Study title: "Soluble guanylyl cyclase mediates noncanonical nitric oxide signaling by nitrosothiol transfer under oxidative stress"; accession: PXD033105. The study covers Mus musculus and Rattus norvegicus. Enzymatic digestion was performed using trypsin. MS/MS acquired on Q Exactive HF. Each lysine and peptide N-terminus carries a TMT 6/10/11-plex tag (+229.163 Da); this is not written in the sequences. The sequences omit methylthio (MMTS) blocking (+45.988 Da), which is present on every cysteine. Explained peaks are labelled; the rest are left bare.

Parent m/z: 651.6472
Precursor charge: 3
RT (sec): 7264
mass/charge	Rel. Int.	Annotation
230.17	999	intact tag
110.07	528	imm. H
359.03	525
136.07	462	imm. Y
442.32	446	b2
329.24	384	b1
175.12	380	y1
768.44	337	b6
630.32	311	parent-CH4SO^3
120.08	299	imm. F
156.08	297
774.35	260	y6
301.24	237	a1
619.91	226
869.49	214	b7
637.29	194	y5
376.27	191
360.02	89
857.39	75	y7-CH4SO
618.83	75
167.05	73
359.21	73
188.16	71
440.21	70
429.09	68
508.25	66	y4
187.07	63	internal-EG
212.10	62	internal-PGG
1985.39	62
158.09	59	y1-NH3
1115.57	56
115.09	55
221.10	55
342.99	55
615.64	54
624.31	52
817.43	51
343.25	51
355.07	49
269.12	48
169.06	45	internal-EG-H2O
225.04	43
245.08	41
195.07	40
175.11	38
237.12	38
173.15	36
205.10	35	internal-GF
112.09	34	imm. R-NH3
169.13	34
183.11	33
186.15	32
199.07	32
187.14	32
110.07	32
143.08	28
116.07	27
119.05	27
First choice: VLPGGDTYM(ox)HEGFER [0.99]
PTMs: oxidation on M9; Calculated monoisotopic mass: 1951.9301 Da; Matched intensity: 66%; Measured neutral mass: 1951.920 Da